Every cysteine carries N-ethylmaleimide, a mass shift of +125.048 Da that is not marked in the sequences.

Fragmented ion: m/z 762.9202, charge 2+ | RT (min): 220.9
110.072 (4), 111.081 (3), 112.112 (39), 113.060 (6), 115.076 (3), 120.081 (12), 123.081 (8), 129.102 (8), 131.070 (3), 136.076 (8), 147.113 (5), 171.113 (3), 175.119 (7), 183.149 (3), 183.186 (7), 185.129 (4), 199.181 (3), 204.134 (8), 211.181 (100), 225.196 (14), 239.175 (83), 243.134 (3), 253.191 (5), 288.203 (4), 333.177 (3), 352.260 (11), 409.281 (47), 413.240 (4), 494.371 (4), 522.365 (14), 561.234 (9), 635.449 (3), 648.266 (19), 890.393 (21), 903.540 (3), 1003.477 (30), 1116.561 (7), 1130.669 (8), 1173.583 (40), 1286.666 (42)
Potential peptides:
  [Delta:H(2)C(2)]-VLLGLLEISCEGK | 0.85
Modified residues: an acetaldehyde adduct on the N-terminus
Calculated mass: 1523.8269 Da
Mass error: -0.7 ppm
Matched intensity: 76%
Backbone bonds with an ion: 10 of 12
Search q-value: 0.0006
From protein: Rabconnectin-3B, isoform A (Rbcn-3B, Q9W543)
Protein's organism: Drosophila melanogaster
Observed mass: 1523.826 Da
Peak annotations: 147.113 (y1); 204.134 (y2); 333.177 (y3); 561.234 (y4); 648.266 (y5); 890.393 (y7); 1003.477 (y8); 1116.561 (y9); 1173.583 (y10); 1286.666 (y11); 239.175 (b2); 352.260 (b3); 409.281 (b4); 522.365 (b5); 635.449 (b6); 129.102 (y1-H2O); 211.181 (a2); 494.371 (a5); 171.113 (int(LG)); 243.134 (int(LE)); 413.240 (int(GLLE))

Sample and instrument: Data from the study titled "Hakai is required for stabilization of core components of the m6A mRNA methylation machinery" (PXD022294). Biological source: Drosophila melanogaster. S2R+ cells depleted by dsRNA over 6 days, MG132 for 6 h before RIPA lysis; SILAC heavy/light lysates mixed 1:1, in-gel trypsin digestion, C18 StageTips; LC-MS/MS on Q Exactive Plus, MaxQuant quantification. The sample: strain: S2R+; material: cells; genotype: control knockdown (lacZ dsRNA). Proteins were digested with trypsin. Setup: Q Exactive Plus, HCD.